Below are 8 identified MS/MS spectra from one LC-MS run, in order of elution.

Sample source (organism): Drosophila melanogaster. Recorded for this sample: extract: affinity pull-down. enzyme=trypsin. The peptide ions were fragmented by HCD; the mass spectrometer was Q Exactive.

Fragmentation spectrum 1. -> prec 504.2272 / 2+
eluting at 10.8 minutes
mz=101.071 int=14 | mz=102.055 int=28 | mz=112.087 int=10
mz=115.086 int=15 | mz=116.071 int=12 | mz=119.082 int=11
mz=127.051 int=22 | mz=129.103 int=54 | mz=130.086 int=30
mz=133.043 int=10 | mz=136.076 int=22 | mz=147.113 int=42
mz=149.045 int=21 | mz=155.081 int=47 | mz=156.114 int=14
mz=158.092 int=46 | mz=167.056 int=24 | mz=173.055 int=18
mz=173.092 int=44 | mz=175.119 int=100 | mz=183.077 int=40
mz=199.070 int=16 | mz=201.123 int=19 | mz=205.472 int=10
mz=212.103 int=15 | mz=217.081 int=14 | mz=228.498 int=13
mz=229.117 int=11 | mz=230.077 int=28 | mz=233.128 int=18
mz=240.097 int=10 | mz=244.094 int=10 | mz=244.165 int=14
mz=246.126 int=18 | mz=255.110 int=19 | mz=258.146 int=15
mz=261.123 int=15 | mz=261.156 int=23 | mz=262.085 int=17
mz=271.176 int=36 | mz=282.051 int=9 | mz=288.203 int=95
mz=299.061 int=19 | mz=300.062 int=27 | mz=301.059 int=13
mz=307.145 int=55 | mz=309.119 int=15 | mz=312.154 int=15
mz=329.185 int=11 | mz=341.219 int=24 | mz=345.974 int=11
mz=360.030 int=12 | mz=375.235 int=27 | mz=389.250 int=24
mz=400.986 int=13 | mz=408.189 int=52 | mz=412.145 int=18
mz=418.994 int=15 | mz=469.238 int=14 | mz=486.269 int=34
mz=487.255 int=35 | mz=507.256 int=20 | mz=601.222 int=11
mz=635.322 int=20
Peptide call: EAGDGAVTC(cam)K
Match confidence: 0.90
Modifications: carbamidomethylation on C9; Formula: C39H66N12O17S; Error: +0.9 ppm; Intensity explained: 30%; Bonds covered: 5 of 9; Precursor neutral mass: 1006.440 Da
Peak assignments: 147.113 [y1]; 307.145 [y2]; 408.189 [y3]; 507.256 [y4]; 635.322 [y6]; 129.103 [y1-18]; 130.086 [y1-17]; 183.077 [b2-18]; 240.097 [b3-18]; 412.145 [b5-18]; 102.055 [a1]; 173.092 [a2]; 230.077 [internal GDG]; 244.094 [internal AGD]; 133.043 [immonium C(cam)]

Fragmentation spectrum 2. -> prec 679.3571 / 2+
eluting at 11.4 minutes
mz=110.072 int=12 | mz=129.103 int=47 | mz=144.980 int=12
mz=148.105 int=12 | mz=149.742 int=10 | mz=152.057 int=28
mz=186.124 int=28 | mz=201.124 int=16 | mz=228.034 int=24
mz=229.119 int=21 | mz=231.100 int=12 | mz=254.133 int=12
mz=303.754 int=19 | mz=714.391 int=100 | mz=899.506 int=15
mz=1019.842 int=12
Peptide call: VETEGKPVTNQR
Match confidence: 0.90
Modifications: none; Formula: C56H96N18O21; Error: -0.1 ppm; Intensity explained: 40%; Bonds covered: 3 of 11; Precursor neutral mass: 1356.700 Da
Peak assignments: 714.391 [y6]; 899.506 [y8]; 229.119 [b2]; 201.124 [a2]

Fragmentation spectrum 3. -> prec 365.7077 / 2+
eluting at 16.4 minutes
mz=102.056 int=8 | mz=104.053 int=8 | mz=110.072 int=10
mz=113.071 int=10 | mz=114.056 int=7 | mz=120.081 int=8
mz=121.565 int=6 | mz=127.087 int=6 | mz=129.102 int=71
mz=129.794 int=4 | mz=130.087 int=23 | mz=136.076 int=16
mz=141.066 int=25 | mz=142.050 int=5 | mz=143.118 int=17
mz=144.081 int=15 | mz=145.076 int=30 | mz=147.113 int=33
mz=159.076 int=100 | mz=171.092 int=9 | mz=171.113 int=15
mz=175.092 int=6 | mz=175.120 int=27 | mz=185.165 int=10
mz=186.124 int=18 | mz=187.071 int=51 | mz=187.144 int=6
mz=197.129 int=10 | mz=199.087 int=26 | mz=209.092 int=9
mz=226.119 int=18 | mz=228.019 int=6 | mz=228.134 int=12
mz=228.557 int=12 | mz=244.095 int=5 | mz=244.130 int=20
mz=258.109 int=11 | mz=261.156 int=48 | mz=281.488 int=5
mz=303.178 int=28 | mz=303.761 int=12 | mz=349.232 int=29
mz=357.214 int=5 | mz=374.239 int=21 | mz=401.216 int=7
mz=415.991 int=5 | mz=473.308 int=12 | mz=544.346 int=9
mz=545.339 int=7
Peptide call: DAAVLNK
Match confidence: 0.99
Modifications: none; Formula: C31H55N9O11; Error: -1.7 ppm; Intensity explained: 47%; Bonds covered: 5 of 6; Precursor neutral mass: 729.401 Da
Peak assignments: 147.113 [y1]; 261.156 [y2]; 374.239 [y3]; 473.308 [y4]; 544.346 [y5]; 187.071 [b2]; 258.109 [b3]; 129.102 [y1-18]; 130.087 [y1-17]; 244.130 [y2-17]; 357.214 [y3-17]; 159.076 [a2]

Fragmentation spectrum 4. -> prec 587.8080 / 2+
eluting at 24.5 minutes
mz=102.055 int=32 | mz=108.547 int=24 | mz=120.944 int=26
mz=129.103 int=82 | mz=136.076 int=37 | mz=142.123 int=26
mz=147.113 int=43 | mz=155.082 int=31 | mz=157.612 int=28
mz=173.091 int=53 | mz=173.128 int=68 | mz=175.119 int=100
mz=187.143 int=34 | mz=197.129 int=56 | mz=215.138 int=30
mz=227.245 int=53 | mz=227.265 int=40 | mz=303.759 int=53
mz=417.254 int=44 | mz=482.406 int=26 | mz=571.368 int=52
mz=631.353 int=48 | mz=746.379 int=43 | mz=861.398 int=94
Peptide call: LTVDDVDNKR
Match confidence: 0.99
Modifications: none; Formula: C48H83N15O19; Error: +2.1 ppm; Intensity explained: 40%; Bonds covered: 6 of 9; Precursor neutral mass: 1173.601 Da
Peak assignments: 175.119 [y1]; 417.254 [y3]; 631.353 [y5]; 746.379 [y6]; 861.398 [y7]; 215.138 [b2]; 197.129 [b2-18]; 187.143 [a2]

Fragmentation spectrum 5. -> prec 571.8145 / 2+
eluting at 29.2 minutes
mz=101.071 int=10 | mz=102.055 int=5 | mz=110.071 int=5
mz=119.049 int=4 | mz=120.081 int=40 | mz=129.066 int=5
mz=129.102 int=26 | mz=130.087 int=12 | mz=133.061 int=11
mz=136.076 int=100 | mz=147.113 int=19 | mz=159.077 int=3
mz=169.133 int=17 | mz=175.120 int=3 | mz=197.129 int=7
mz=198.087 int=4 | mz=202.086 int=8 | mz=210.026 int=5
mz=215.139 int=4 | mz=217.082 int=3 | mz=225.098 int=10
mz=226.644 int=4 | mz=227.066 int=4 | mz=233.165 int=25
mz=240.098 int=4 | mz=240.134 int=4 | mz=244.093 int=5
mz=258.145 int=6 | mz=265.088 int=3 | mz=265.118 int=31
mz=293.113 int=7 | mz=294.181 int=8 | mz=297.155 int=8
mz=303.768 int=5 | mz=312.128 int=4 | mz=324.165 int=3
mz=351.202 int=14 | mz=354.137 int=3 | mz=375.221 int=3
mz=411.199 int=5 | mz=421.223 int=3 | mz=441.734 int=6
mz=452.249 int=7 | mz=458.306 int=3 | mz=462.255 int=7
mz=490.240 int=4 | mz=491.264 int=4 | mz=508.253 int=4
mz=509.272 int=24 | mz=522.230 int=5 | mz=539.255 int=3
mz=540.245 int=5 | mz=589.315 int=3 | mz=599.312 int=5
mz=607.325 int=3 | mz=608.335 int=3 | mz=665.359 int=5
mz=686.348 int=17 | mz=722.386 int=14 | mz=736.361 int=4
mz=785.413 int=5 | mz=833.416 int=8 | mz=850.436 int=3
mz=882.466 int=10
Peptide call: FIPVSHSVEK
Match confidence: 0.99
Modifications: none; Formula: C53H83N13O15; Error: +1.1 ppm; Intensity explained: 35%; Bonds covered: 7 of 9; Precursor neutral mass: 1141.614 Da
Peak assignments: 147.113 [y1]; 375.221 [y3]; 462.255 [y4]; 599.312 [y5]; 686.348 [y6]; 785.413 [y7]; 882.466 [y8]; 441.734 [y8(2+)]; 129.102 [y1-18]; 130.087 [y1-17]; 258.145 [y2-18]; 233.165 [a2]; 312.128 [internal SHS]; 324.165 [internal VSH]; 411.199 [internal VSHS]; 508.253 [internal PVSHS]; 102.055 [immonium E]; 110.071 [immonium H]; 120.081 [immonium F]

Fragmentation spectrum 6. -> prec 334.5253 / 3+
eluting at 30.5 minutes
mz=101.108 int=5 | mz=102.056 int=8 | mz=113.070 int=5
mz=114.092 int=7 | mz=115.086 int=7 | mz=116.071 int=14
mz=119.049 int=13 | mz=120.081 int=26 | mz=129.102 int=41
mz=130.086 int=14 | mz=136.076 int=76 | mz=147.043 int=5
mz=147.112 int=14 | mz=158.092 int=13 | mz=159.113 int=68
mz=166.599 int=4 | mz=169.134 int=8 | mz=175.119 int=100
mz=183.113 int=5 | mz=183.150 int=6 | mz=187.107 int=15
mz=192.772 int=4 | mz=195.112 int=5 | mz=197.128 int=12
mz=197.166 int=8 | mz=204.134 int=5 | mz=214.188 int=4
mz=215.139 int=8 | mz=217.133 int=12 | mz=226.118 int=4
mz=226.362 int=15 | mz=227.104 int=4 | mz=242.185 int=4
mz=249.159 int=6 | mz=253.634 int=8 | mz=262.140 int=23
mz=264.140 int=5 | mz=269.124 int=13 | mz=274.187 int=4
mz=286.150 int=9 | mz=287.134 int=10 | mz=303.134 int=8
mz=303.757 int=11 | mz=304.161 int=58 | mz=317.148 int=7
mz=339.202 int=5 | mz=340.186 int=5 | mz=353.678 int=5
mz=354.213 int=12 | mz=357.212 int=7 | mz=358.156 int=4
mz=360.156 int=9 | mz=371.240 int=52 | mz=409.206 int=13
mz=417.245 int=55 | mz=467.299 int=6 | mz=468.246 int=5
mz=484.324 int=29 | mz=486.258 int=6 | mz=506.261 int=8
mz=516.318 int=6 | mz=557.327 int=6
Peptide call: KLDEVIER
Match confidence: 0.99
Modifications: none; Formula: C43H76N12O15; Error: -1.2 ppm; Intensity explained: 32%; Bonds covered: 6 of 7; Precursor neutral mass: 1000.554 Da
Peak assignments: 175.119 [y1]; 304.161 [y2]; 417.245 [y3]; 516.318 [y4]; 242.185 [b2]; 357.212 [b3]; 486.258 [b4]; 158.092 [y1-17]; 286.150 [y2-18]; 287.134 [y2-17]; 339.202 [b3-18]; 340.186 [b3-17]; 468.246 [b4-18]; 101.108 [a1]; 214.188 [a2]; 102.056 [immonium E]

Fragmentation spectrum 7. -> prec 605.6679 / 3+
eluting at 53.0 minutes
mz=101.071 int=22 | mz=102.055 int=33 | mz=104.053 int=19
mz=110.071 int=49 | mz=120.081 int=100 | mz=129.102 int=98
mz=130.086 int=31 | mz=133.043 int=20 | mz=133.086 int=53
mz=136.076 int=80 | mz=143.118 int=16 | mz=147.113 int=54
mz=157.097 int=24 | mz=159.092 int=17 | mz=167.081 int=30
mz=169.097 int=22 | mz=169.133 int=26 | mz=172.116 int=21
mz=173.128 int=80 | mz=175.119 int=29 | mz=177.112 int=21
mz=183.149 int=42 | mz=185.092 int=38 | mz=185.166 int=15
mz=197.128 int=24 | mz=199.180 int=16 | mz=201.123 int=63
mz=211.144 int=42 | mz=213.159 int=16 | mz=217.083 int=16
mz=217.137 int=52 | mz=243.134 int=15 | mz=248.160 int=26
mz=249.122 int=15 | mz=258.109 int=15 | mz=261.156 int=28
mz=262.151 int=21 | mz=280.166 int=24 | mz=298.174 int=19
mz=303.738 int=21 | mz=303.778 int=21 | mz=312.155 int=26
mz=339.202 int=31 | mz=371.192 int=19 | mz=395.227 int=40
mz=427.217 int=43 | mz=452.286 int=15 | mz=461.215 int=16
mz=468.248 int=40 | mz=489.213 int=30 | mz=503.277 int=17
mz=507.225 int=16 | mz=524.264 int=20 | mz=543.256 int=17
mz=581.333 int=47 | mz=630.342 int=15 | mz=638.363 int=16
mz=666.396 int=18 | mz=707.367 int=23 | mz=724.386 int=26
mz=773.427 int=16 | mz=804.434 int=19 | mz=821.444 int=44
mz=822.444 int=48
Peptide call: IPIQELSNVPSLEFTK
Match confidence: 0.99
Modifications: none; Formula: C83H135N19O26; Error: -0.4 ppm; Intensity explained: 42%; Bonds covered: 9 of 15; Precursor neutral mass: 1813.982 Da
Peak assignments: 147.113 [y1]; 248.160 [y2]; 395.227 [y3]; 524.264 [y4]; 724.386 [y6]; 821.444 [y7]; 211.144 [b2]; 452.286 [b4]; 581.333 [b5]; 129.102 [y1-18]; 130.086 [y1-17]; 707.367 [y6-17]; 183.149 [a2]; 280.166 [internal PSL-18]; 298.174 [internal PSL]; 339.202 [internal PIQ]; 371.192 [internal IQE]; 427.217 [internal PSLE]; 468.248 [internal PIQE]; 101.071 [immonium Q]; 102.055 [immonium E]; 120.081 [immonium F]

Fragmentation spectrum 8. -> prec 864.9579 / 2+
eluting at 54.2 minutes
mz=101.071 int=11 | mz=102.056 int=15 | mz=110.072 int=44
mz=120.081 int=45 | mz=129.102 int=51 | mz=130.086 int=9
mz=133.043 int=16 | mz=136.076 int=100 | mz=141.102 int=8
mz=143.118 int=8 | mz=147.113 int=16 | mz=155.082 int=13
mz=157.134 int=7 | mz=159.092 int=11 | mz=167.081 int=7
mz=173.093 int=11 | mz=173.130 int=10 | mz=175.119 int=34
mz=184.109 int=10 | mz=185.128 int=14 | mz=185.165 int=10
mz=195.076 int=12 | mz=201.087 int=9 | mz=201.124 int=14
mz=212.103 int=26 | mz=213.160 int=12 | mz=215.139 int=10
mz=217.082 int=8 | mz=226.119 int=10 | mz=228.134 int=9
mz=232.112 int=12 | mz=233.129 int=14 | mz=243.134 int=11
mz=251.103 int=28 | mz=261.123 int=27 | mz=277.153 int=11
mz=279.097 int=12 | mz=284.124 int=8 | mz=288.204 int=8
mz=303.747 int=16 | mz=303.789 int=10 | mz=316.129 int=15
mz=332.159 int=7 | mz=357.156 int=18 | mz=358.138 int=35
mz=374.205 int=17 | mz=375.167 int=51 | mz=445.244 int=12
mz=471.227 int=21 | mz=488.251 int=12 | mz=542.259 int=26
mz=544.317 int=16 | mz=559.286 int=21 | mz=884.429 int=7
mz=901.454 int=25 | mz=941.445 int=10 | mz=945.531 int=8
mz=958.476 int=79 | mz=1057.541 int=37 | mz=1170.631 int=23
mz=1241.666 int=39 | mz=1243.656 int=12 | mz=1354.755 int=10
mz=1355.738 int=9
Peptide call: NPYLALVGPMEQQLR
Match confidence: 0.99
Modifications: none; Formula: C77H125N21O22S; Error: -0.9 ppm; Intensity explained: 64%; Bonds covered: 10 of 14; Precursor neutral mass: 1727.901 Da
Peak assignments: 175.119 [y1]; 288.204 [y2]; 544.317 [y4]; 901.454 [y7]; 958.476 [y8]; 1057.541 [y9]; 1170.631 [y10]; 1241.666 [y11]; 1354.755 [y12]; 212.103 [b2]; 375.167 [b3]; 488.251 [b4]; 559.286 [b5]; 884.429 [y7-17]; 941.445 [y8-17]; 195.076 [b2-17]; 357.156 [b3-18]; 358.138 [b3-17]; 471.227 [b4-17]; 542.259 [b5-17]; 184.109 [a2]; 155.082 [internal GP]; 157.134 [internal LA-28]; 185.128 [internal LA]; 185.165 [internal LV-28]; 213.160 [internal LV]; 233.129 [internal PY-28]; 261.123 [internal PY]; 277.153 [internal YL]; 374.205 [internal PYL]; 445.244 [internal PYLA]; 101.071 [immonium Q]; 102.056 [immonium E]; 136.076 [immonium Y]